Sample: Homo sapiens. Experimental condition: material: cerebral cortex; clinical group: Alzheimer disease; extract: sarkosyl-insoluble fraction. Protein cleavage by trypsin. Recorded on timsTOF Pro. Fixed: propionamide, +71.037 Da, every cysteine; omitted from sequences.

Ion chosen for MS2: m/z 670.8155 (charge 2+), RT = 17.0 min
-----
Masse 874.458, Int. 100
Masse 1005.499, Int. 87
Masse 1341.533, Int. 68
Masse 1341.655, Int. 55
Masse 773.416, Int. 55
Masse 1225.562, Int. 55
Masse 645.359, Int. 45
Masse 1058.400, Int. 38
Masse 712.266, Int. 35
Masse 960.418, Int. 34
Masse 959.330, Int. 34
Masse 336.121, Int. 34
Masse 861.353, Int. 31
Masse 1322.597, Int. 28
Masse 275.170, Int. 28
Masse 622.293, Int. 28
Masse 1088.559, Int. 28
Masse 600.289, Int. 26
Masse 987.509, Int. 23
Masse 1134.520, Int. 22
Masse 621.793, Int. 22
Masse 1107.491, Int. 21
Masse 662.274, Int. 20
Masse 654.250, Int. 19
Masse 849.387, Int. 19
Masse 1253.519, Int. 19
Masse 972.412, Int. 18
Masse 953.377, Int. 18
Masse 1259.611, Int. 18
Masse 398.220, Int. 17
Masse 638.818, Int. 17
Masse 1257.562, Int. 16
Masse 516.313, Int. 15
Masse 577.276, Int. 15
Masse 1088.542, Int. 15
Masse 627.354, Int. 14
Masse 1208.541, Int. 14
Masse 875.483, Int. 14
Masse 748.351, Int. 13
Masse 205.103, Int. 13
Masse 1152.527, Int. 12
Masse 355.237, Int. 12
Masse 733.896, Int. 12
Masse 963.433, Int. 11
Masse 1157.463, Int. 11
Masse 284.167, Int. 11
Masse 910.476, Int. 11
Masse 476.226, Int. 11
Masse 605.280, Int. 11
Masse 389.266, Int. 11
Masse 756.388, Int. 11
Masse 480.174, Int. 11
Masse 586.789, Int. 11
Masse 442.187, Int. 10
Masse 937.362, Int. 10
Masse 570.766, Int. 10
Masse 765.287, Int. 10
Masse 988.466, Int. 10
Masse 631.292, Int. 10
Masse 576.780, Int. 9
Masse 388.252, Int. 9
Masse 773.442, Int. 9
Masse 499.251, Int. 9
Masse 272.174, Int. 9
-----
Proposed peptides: {"STM(+15.99)MTQEQIQK": 0.99}
Error: +3.9 ppm; Share of listed intensity explained: 36%; Backbone bonds with an ion: 8 of 10; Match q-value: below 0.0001; Neutral mass: 1339.616 Da
Ion assignments: y2 (275.170); b3 (336.121); y3 (388.252); int. QEQI (499.251); y4 (516.313); y9 2+ (576.780); y5-H2O (627.354); y5 (645.359); y6-NH3 (756.388); y6 (773.416); y7 (874.458); b8 (953.377); y8-H2O (987.509); y8-NH3 (988.466); y8 (1005.499); y9-CH4SO (1088.542); y9-H2O (1134.520); y9 (1152.527)
Further peaks fit a co-eluting peptide: MTGSNTEEIDSR, 2+, precursor 670.30. Ions: y7 (849.387); y8 (963.433); y10 (1107.491); y11 (1208.541)